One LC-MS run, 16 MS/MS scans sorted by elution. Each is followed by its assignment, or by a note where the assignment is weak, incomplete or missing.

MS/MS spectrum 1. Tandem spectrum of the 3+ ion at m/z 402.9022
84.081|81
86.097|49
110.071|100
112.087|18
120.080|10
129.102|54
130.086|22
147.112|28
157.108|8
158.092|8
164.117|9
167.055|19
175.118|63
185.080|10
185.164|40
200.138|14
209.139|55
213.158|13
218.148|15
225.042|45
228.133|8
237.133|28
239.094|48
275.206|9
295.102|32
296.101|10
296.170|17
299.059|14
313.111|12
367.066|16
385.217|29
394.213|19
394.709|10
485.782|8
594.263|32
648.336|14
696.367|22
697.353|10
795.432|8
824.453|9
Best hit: HVLVDRPDKK (probable, 90%)
Precursor error: -2.7 ppm
Cleavages seen: 3 of 9
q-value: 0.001
Neutral mass: 1205.685 Da
Stretches of unproven order: H1-V2, L3-D8
Peak identities: 84.081 -> Imm-K-17, 86.097 -> Imm-L/I, 110.071 -> Imm-H, 112.087 -> Imm-R-17, 129.102 -> y1-18, 130.086 -> y1-17, 147.112 -> y1, 209.139 -> a2, 237.133 -> b2, 275.206 -> y2, 485.782 -> y8^2

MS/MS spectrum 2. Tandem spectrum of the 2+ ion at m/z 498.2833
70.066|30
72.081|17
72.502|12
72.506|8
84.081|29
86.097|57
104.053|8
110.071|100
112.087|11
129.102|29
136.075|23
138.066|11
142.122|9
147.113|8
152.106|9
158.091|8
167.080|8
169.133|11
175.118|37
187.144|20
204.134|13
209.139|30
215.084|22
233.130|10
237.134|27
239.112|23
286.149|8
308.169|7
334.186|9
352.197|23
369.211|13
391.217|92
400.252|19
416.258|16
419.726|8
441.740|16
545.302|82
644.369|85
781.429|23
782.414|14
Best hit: LTHVELQR (confident, 99%)
Precursor error: -3.9 ppm
Cleavages seen: 6 of 7
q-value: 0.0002
Neutral mass: 994.552 Da
Stretches of unproven order: L6-Q7
Peak identities: 72.081 -> Imm-V, 86.097 -> Imm-L/I, 110.071 -> Imm-H, 112.087 -> Imm-R-17, 158.091 -> y1-17, 175.118 -> y1, 187.144 -> a2, 209.139 -> HV-28 internal, 237.134 -> HV internal, 239.112 -> TH internal, 286.149 -> y2-17, 334.186 -> b3-18, 352.197 -> b3, 391.217 -> y6^2, 416.258 -> y3, 441.740 -> y7^2, 545.302 -> y4, 644.369 -> y5, 781.429 -> y6

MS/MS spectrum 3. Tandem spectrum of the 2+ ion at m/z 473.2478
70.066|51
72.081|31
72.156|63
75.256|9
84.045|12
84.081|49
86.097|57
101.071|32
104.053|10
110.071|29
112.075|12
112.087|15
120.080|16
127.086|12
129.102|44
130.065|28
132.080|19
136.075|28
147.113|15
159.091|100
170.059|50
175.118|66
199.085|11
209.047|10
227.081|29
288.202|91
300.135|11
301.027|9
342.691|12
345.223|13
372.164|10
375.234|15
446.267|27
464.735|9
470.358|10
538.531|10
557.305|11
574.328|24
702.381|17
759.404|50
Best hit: WGQQATVR (confident, 99%)
Precursor error: -1.9 ppm
Cleavages seen: 6 of 7
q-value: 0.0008
Neutral mass: 944.481 Da
Stretches of unproven order: T6-V7
Peak identities: 72.081 -> Imm-V, 84.045 -> Imm-Q-17, 101.071 -> Imm-Q, 112.087 -> Imm-R-17, 159.091 -> Imm-W, 175.118 -> y1, 342.691 -> y6-18^2, 372.164 -> b3, 375.234 -> y3, 446.267 -> y4, 464.735 -> prec-17^2, 557.305 -> y5-17, 574.328 -> y5, 702.381 -> y6, 759.404 -> y7

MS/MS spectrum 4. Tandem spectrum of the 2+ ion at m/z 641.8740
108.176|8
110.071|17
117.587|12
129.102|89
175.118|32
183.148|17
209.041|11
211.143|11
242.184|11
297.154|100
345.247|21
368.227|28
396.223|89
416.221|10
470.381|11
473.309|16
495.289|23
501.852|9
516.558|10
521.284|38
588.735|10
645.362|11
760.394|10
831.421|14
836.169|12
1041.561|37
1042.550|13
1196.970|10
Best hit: LKPLADNLKDR (confident, 99%)
Precursor error: -5.5 ppm
Cleavages seen: 5 of 10
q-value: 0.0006
Neutral mass: 1281.733 Da
Stretches of unproven order: L1-K2, P3-L4, N7-D10
Peak identities: 175.118 -> y1, 242.184 -> b2, 416.221 -> y7^2, 521.284 -> y9^2, 645.362 -> y5, 760.394 -> y6, 831.421 -> y7, 1041.561 -> y9

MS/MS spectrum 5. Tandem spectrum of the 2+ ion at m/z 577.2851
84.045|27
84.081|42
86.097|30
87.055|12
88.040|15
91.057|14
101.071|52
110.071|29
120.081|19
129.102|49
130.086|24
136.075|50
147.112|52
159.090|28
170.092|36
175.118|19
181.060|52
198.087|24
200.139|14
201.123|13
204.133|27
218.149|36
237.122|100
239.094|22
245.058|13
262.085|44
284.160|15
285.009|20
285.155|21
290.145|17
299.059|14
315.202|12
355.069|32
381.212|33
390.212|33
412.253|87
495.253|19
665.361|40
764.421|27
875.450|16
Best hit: NM[Oxidation]QVGNIYAK (confident, 99%)
Precursor error: -3.5 ppm
Cleavages seen: 6 of 9
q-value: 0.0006
Neutral mass: 1152.556 Da
Stretches of unproven order: N1-M2, G5-I7
Peak identities: 84.045 -> Imm-Q-17, 84.081 -> Imm-K-17, 86.097 -> Imm-L/I, 87.055 -> a1, 101.071 -> Imm-Q, 129.102 -> y1-18, 130.086 -> y1-17, 136.075 -> Imm-Y, 147.112 -> y1, 198.087 -> b2-64, 200.139 -> y2-18, 201.123 -> y2-17, 218.149 -> y2, 245.058 -> b2-17, 262.085 -> b2, 285.155 -> QVG internal, 381.212 -> y3, 665.361 -> y6, 764.421 -> y7

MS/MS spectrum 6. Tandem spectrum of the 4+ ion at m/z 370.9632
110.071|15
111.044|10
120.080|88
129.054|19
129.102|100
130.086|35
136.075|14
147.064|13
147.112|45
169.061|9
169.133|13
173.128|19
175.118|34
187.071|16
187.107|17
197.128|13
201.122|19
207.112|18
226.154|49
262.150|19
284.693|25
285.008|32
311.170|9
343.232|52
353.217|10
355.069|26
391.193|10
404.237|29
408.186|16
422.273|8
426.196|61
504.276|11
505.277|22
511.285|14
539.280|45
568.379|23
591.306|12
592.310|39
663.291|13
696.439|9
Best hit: EAKDLVEGAPKPVK (probable, 90%)
Precursor error: -4.0 ppm
Cleavages seen: 4 of 13
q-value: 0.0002
Neutral mass: 1479.824 Da
Stretches of unproven order: E1-E7, G8-A9, P10-K11, P12-V13
Peak identities: 129.102 -> y1-18, 130.086 -> y1-17, 147.112 -> y1, 284.693 -> y5^2, 311.170 -> b3-18, 343.232 -> y3, 404.237 -> y8-18^2, 422.273 -> PKPV internal, 426.196 -> b4-18, 539.280 -> b5-18, 568.379 -> y5, 696.439 -> y7

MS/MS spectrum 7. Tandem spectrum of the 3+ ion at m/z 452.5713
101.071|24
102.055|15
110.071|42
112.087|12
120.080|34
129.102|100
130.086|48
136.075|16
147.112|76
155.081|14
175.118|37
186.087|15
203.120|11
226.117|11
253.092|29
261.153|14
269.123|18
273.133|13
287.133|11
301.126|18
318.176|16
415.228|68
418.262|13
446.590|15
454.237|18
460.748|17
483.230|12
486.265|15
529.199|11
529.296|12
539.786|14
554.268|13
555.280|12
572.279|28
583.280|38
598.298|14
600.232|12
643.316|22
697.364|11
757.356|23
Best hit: HYVTAANLAPGNK (confident, 99%)
Precursor error: -5.4 ppm
Cleavages seen: 9 of 12
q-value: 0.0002
Neutral mass: 1354.692 Da
Stretches of unproven order: H1-Y2, V3-A5
Peak identities: 110.071 -> Imm-H, 129.102 -> y1-18, 130.086 -> y1-17, 136.075 -> Imm-Y, 147.112 -> y1, 155.081 -> PG internal, 186.087 -> AN internal, 226.117 -> APG internal, 261.153 -> y2, 269.123 -> PGN internal, 273.133 -> a2, 301.126 -> b2, 318.176 -> y3, 415.228 -> y4, 483.230 -> b4-18, 486.265 -> y5, 554.268 -> b5-18, 572.279 -> b5, 643.316 -> b6, 757.356 -> b7

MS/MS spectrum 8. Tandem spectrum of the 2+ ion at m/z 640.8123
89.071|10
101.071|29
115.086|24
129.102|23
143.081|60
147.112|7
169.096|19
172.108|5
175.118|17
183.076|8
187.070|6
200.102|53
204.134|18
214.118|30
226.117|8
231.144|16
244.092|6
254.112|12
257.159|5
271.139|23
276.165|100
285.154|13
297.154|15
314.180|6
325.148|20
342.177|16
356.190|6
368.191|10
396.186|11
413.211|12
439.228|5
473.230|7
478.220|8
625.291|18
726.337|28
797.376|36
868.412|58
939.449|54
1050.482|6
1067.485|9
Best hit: AAAQAAATFSDTR (confident, 99%)
Precursor error: -4.4 ppm
Cleavages seen: 10 of 12
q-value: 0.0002
Neutral mass: 1279.610 Da
Stretches of unproven order: S10-D11
Peak identities: 101.071 -> Imm-Q, 115.086 -> a2, 143.081 -> b2, 172.108 -> AQ-28 internal, 175.118 -> y1, 200.102 -> AQ internal, 214.118 -> b3, 271.139 -> AAQ internal, 276.165 -> y2, 314.180 -> a4, 325.148 -> b4-17, 342.177 -> b4, 396.186 -> b5-17, 413.211 -> b5, 478.220 -> y4, 625.291 -> y5, 726.337 -> y6, 797.376 -> y7, 868.412 -> y8, 939.449 -> y9, 1050.482 -> y10-17

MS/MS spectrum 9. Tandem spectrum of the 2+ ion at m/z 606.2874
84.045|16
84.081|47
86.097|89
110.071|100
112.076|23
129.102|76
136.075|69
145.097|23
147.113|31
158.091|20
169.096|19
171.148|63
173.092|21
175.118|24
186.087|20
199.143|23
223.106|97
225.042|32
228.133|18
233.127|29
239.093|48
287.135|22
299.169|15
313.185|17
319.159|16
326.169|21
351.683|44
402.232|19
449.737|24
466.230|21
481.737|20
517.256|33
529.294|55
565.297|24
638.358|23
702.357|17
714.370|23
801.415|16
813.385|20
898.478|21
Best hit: M[Oxidation]PSGGLEYVSR (possible, 60%)
Neutral mass: 1210.560 Da
Peak identities: 84.045 -> Imm-E-18, 86.097 -> Imm-L/I, 136.075 -> Imm-Y, 158.091 -> y1-17, 175.118 -> y1

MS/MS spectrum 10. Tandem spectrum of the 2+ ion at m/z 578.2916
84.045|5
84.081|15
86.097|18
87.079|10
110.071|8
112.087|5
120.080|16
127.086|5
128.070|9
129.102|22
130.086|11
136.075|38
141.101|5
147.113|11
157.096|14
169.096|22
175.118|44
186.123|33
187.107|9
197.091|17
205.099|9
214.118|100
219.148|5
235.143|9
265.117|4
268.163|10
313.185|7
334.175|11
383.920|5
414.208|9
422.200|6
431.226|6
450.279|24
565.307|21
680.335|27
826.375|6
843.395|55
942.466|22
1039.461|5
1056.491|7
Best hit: VNVYDDFKR (confident, 99%)
Precursor error: -2.9 ppm
Cleavages seen: 6 of 8
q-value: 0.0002
Neutral mass: 1154.569 Da
Stretches of unproven order: V1-N2, F7-K8
Peak identities: 84.081 -> Imm-K-17, 112.087 -> Imm-R-17, 120.080 -> Imm-F, 136.075 -> Imm-Y, 175.118 -> y1, 186.123 -> a2, 197.091 -> b2-17, 214.118 -> b2, 313.185 -> b3, 422.200 -> y6^2, 450.279 -> y3, 565.307 -> y4, 680.335 -> y5, 826.375 -> y6-17, 843.395 -> y6, 942.466 -> y7

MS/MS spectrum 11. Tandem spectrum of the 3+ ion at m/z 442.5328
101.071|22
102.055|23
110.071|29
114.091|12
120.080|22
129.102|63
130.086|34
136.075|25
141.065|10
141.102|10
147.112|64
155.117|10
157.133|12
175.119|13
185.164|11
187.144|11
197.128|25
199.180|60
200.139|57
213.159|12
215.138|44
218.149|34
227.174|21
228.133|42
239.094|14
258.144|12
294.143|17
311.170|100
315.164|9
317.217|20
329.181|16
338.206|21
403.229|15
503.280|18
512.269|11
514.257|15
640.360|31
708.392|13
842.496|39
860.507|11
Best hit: LTTEM[Oxidation]AETEER (possible, 60%)
Neutral mass: 1324.577 Da
Peak identities: 102.055 -> Imm-E, 175.119 -> y1, 187.144 -> a2, 197.128 -> b2-18, 215.138 -> b2

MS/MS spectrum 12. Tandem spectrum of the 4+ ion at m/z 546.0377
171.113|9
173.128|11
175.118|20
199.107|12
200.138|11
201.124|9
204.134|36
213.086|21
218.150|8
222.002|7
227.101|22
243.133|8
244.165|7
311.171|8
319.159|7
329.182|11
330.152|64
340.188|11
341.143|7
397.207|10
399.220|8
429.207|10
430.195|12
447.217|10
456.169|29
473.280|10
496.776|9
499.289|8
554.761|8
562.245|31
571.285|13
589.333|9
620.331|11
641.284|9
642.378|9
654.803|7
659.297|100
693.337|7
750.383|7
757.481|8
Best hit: AKELTVGDKAPELGIPDQDGK (probable, 90%)
Precursor error: -4.9 ppm
Cleavages seen: 9 of 20
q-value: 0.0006
Neutral mass: 2180.122 Da
Stretches of unproven order: A1-K2, L4-V6, G7-E12, L13-I15, G20-K21
Peak identities: 171.113 -> LG internal, 173.128 -> TV-28 internal, 199.107 -> PE-28 internal, 200.138 -> b2, 201.124 -> TV internal, 204.134 -> y2, 213.086 -> PD internal, 227.101 -> PE internal, 243.133 -> EL internal, 311.171 -> b3-18, 319.159 -> y3, 329.182 -> b3, 330.152 -> y6^2, 340.188 -> PEL internal, 341.143 -> PDQ internal, 397.207 -> PELG internal, 429.207 -> y4-18, 430.195 -> y4-17, 447.217 -> y4, 456.169 -> PDQD internal, 562.245 -> y5, 620.331 -> b12^2, 641.284 -> y6-18, 642.378 -> b6, 659.297 -> y6

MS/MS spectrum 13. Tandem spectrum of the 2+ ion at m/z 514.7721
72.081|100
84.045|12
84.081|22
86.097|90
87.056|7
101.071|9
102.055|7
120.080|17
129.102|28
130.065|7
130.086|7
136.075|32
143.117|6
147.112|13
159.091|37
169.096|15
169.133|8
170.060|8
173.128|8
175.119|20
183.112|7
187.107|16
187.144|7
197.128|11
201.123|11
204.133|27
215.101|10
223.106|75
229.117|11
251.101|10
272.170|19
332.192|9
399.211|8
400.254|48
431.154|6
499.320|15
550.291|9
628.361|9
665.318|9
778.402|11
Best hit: VDWEVPVGK (confident, 99%)
Precursor error: -4.1 ppm
Cleavages seen: 6 of 8
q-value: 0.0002
Neutral mass: 1027.530 Da
Stretches of unproven order: V1-D2, P6-V7
Peak identities: 72.081 -> Imm-V, 84.045 -> Imm-E-18, 84.081 -> Imm-K-17, 102.055 -> Imm-E, 129.102 -> y1-18, 130.086 -> y1-17, 147.112 -> y1, 159.091 -> Imm-W, 187.107 -> a2, 204.133 -> y2, 215.101 -> b2, 399.211 -> y7-17^2, 400.254 -> y4, 431.154 -> DWE internal, 499.320 -> y5, 628.361 -> y6
Probable second peptide in the scan: SYLDAFNAK, charge 2, m/z 514.75; its peaks: 251.101 -> b2, 332.192 -> y3, 550.291 -> y5, 665.318 -> y6, 778.402 -> y7

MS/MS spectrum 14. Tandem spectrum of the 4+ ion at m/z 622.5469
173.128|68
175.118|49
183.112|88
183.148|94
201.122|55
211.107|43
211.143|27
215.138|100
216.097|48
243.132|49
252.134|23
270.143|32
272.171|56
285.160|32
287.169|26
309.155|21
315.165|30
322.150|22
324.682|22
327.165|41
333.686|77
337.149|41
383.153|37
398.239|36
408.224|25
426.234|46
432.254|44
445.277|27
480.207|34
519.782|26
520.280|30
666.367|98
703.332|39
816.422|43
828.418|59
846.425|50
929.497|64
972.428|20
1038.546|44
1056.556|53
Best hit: LESLADPSHIGDIDENDPHSVAR (possible, 60%)
Neutral mass: 2486.158 Da
Peak identities: 175.118 -> y1, 215.138 -> a2, 243.132 -> b2, 285.160 -> y5^2, 322.150 -> PSH internal, 324.682 -> y6-18^2, 333.686 -> y6^2, 432.254 -> y4, 666.367 -> y6

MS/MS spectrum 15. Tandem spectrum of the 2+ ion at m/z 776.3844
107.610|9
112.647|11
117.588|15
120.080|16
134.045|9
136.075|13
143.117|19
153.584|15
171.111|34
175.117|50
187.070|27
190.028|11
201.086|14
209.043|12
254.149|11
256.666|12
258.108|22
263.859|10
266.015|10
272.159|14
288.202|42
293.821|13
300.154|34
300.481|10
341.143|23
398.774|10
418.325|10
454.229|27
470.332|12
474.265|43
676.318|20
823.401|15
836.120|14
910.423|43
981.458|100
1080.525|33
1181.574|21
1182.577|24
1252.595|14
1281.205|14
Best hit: LGEATVASFSDGEIR (confident, 99%)
Precursor error: -2.2 ppm
Cleavages seen: 11 of 14
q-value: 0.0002
Neutral mass: 1550.754 Da
Stretches of unproven order: L1-G2, S10-D11, G12-E13
Peak identities: 120.080 -> Imm-F, 143.117 -> a2, 171.111 -> b2, 175.117 -> y1, 187.070 -> GE internal, 201.086 -> EA internal, 258.108 -> GEA internal, 272.159 -> a3, 288.202 -> y2, 300.154 -> b3, 454.229 -> b5-18, 474.265 -> y4, 676.318 -> y6, 823.401 -> y7, 910.423 -> y8, 981.458 -> y9, 1080.525 -> y10, 1181.574 -> y11, 1182.577 -> y11 isotope, 1252.595 -> y12

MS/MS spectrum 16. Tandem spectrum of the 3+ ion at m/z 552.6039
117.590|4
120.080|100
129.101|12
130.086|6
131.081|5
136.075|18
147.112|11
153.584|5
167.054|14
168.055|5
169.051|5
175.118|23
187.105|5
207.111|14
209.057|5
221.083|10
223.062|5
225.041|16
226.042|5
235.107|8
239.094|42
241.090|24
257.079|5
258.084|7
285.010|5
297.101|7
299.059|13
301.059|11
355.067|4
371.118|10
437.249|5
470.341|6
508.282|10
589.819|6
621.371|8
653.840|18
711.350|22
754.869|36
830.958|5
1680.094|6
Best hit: FSDEEGRDVLAYVR (confident, 99%)
Precursor error: -3.2 ppm
Cleavages seen: 7 of 13
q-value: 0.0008
Neutral mass: 1654.790 Da
Stretches of unproven order: E4-V9, Y12-V13
Peak identities: 120.080 -> Imm-F, 136.075 -> Imm-Y, 175.118 -> y1, 207.111 -> a2, 235.107 -> b2, 437.249 -> y3, 508.282 -> y4, 621.371 -> y5, 653.840 -> y11^2, 711.350 -> y12^2, 754.869 -> y13^2

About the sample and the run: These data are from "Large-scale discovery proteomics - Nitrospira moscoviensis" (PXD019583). Sample source (organism): Nitrospira moscoviensis. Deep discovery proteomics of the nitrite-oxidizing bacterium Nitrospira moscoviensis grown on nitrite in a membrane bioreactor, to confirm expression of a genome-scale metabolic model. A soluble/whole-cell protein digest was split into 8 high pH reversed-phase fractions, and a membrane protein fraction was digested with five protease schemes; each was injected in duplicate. The protein sample was treated with trypsin for digestion. Data were collected on Q Exactive.